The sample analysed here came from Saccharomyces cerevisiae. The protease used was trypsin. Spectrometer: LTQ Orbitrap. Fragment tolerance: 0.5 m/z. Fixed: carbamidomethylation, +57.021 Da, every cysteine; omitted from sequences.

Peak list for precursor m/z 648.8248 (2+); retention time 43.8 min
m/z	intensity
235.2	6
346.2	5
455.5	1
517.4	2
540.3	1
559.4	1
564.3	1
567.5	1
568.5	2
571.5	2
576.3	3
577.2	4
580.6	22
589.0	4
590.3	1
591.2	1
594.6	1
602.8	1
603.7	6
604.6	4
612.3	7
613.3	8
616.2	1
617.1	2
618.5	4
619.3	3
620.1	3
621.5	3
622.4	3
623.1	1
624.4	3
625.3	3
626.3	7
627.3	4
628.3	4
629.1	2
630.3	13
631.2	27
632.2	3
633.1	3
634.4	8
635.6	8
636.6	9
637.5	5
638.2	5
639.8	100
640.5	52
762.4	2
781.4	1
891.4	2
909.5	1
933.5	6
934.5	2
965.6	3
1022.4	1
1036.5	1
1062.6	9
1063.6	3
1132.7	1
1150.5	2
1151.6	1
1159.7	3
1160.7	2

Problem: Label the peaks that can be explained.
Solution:
235.2  b2
346.2  b3-H2O
580.6  y10++
639.8  prec-H2O++
933.5  y8
934.5  y8 iso1
1062.6  y9
1063.6  y9 iso1
1150.5  b10
1151.6  b10 iso1
1159.7  y10
1160.7  y10 iso1

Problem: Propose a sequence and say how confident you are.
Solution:
- HPESSLEELQK (confidence 0.99)

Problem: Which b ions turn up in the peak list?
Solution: b2 and b10.